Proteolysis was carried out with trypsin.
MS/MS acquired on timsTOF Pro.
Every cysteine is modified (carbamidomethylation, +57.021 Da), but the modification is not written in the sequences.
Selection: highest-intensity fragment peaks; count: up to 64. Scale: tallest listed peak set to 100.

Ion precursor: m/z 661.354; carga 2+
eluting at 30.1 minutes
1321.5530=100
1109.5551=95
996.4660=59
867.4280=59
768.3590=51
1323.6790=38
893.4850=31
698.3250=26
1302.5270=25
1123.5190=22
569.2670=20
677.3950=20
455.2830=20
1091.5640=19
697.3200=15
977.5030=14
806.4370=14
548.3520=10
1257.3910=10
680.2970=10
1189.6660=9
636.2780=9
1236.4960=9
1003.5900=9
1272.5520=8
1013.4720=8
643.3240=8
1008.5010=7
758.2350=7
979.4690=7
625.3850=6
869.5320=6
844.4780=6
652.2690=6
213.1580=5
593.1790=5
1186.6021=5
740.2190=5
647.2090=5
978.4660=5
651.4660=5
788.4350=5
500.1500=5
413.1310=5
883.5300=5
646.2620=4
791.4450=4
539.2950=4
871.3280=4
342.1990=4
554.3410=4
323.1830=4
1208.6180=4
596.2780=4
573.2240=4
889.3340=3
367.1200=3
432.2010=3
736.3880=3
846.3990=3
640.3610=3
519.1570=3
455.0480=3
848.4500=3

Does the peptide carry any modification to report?
The answer is no.

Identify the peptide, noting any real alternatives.
* LVLEVAQHLGEN (99%)

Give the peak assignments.
432.2010,y4
569.2670,y5
697.3200,y6
768.3590,y7
867.4280,y8
996.4660,y9
1109.5551,y10
1208.6180,y11
213.1580,b2
455.2830,b4
554.3410,b5
625.3850,b6
1003.5900,b9
1189.6660,b11
680.2970,y6-17
978.4660,y9-18
342.1990,internal VLE

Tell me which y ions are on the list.
y4, y5, y6, y7, y8, y9, y10 and y11.

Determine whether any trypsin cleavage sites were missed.
Missed sites: 0.

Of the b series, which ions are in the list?
b2, b4, b5, b6, b9 and b11.